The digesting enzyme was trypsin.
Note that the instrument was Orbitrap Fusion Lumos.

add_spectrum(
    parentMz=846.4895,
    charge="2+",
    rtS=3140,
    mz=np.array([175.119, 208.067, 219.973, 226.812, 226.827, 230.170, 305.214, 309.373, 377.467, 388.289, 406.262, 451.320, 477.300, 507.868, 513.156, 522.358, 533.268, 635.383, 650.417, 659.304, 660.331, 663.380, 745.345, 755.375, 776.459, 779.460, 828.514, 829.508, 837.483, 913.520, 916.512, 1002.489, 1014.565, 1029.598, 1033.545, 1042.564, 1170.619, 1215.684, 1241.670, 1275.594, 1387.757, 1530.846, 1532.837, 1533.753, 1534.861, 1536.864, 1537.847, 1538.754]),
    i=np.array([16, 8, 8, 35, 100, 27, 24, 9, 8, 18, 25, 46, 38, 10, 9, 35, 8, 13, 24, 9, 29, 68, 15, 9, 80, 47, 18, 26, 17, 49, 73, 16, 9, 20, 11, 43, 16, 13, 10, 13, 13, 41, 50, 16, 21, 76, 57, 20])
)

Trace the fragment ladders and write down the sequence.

The precursor sits at m/z 846.4895 with charge 2+, so the neutral mass is 1690.964 Da.

y series, C-terminal end first, starting from the mass of water plus a proton (19.018):
y1 451.320: +432.302 = K(+304.21)
y2 522.358: +71.038 = A
y3 650.417: +128.059 = Q
y4 779.460: +129.043 = E
y5 916.512: +137.052 = H
y6 1029.598: +113.086 = L/I
y7 1215.684: +186.086 = W
Subtracting the last y ion from MH+: 476.29 = a gap consistent with A + T, after taking off the terminal +304.21

Starting from a proton (1.007), the b series reads from the N-terminus:
b1 406.262: +405.255 = T with the terminal +304.21
b2 477.300: +71.038 = A
b3 663.380: +186.080 = W
b4 776.459: +113.079 = L/I
b5 913.520: +137.061 = H
b6 1042.564: +129.044 = E
b7 1170.619: +128.055 = Q
b8 1241.670: +71.051 = A
Whole peptide (MH+, less water) minus the last b ion: 432.29 = K(+304.21)

Result: [TMTpro]-TAWIHEQAK[TMTpro], 1690.965 Da (calculated). The steps do not tell L from I, so the letters chosen there are not shown by the ladders.

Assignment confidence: high, 99%
Fragment ions: tag ion (305.21) | b1 (406.26) | y1 (451.32) | b2 (477.30) | y2 (522.36) | a3 (635.38) | y3 (650.42) | b3 (663.38) | b4 (776.46) | y4 (779.46) | precursor-H2O^2+ (837.48) | b5 (913.52) | y5 (916.51) | a6 (1014.57) | y6 (1029.60) | b6 (1042.56) | b7 (1170.62) | y7 (1215.68) | b8 (1241.67)